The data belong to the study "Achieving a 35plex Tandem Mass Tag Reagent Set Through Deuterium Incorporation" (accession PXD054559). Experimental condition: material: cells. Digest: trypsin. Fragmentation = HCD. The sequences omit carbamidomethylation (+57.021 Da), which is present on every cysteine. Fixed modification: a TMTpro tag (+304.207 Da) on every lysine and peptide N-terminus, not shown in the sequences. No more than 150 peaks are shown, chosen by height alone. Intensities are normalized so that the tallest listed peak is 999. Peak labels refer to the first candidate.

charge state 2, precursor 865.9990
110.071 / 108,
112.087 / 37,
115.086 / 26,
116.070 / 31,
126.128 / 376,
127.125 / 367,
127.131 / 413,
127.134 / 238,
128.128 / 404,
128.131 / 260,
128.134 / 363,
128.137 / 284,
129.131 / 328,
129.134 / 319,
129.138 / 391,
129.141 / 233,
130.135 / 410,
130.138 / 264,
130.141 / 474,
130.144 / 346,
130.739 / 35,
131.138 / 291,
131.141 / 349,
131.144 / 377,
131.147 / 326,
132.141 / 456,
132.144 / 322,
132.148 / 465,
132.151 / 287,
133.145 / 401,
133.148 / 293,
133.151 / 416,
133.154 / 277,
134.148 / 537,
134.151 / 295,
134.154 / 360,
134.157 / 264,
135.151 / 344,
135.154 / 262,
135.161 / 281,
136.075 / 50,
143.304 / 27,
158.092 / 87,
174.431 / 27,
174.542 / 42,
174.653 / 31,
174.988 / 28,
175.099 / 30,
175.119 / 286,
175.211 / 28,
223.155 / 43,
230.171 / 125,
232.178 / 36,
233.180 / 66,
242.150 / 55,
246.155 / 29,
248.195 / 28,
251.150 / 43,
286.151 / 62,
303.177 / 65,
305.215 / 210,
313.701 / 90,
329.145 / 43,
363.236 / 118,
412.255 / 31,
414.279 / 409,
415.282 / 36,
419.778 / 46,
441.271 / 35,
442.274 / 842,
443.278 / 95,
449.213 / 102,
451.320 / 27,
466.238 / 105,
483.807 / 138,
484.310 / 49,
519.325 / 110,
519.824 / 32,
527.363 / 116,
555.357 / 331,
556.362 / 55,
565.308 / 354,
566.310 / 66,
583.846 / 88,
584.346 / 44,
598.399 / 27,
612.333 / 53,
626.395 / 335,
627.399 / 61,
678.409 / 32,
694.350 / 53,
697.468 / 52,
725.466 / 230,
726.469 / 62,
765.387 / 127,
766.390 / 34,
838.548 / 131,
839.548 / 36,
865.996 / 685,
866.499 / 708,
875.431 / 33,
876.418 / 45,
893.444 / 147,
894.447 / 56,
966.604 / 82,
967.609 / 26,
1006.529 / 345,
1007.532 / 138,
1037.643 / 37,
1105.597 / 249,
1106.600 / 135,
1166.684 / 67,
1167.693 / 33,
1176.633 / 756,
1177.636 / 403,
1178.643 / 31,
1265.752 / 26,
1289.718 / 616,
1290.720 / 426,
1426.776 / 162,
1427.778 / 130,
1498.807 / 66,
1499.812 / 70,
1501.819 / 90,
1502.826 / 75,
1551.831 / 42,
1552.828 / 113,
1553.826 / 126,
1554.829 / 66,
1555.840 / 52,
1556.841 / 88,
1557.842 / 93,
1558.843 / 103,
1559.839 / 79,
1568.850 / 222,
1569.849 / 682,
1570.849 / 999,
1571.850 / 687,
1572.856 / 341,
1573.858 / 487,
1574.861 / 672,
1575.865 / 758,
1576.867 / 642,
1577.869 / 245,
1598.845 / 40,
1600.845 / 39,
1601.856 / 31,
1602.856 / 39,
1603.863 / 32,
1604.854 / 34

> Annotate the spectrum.
175.119: y(1) +R | 246.155: y(2) +A | 303.177: y(3) +G | 466.238: y(4) +Y | 565.308: y(5) +V | 694.350: y(6) +E | 765.387: y(7) +A | 893.444: y(8) +Q | 1006.529: y(9) +L | 1105.597: y(10) +V | 1176.633: y(11) +A | 1289.718: y(12) +I | 442.274: b(1) +H | 555.357: b(2) +I | 626.395: b(3) +A | 725.466: b(4) +V | 838.548: b(5) +L | 966.604: b(6) +Q | 483.807: b(6)^2 | 1037.643: b(7) +A | 519.325: b(7)^2 | 1166.684: b(8) +E | 583.846: b(8)^2 | 1265.752: b(9) +V | 158.092: y(1)-NH3 | 286.151: y(3)-NH3 | 449.213: y(4)-NH3 | 875.431: y(8)-H2O | 876.418: y(8)-NH3 | 414.279: a(1) | 527.363: a(2) | 598.399: a(3) | 697.468: a(4) | 865.996: p^2 | 242.150: int. LQ | 329.145: int. QAE | 412.255: int. AVLQ | 110.071: immonium H | 112.087: immonium R-NH3 | 136.075: immonium Y | 305.215: whole tag | 126.128: reporter ion | 127.125: reporter ion | 127.131: reporter ion | 127.134: reporter ion | 128.128: reporter ion | 128.131: reporter ion | 128.134: reporter ion | 128.137: reporter ion | 129.131: reporter ion | 129.134: reporter ion | 129.138: reporter ion | 129.141: reporter ion | 130.135: reporter ion | 130.138: reporter ion | 130.141: reporter ion | 130.144: reporter ion | 131.138: reporter ion | 131.141: reporter ion | 131.144: reporter ion | 131.147: reporter ion | 132.141: reporter ion | 132.144: reporter ion | 132.148: reporter ion | 132.151: reporter ion | 133.145: reporter ion | 133.148: reporter ion | 133.151: reporter ion | 133.154: reporter ion | 134.148: reporter ion | 134.151: reporter ion | 134.154: reporter ion | 134.157: reporter ion | 135.151: reporter ion | 135.154: reporter ion | 135.161: reporter ion | 415.282: a(1) isotope | 443.278: b(1) isotope | 484.310: b(6)^2 isotope | 519.824: b(7)^2 isotope | 556.362: b(2) isotope | 566.310: y(5) isotope | 584.346: b(8)^2 isotope | 627.399: b(3) isotope | 726.469: b(4) isotope | 766.390: y(7) isotope | 839.548: b(5) isotope | 866.499: p^2 isotope | 894.447: y(8) isotope | 967.609: b(6) isotope | 1007.532: y(9) isotope | 1106.600: y(10) isotope | 1167.693: b(8) isotope | 1177.636: y(11) isotope | 1178.643: y(11) 2nd isotope | 1290.720: y(12) isotope

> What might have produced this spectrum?
HIAVLQAEVYGAR (99%)

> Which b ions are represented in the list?
b1, b2, b3, b4, b5, b6, b7, b8 and b9.

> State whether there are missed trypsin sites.
The peptide contains none.

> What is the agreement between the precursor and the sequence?
Calculation gives m/z 865.9973, hence an error of +2.0 ppm.

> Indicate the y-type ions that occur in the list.
y1, y2, y3, y4, y5, y6, y7, y8, y9, y10, y11 and y12.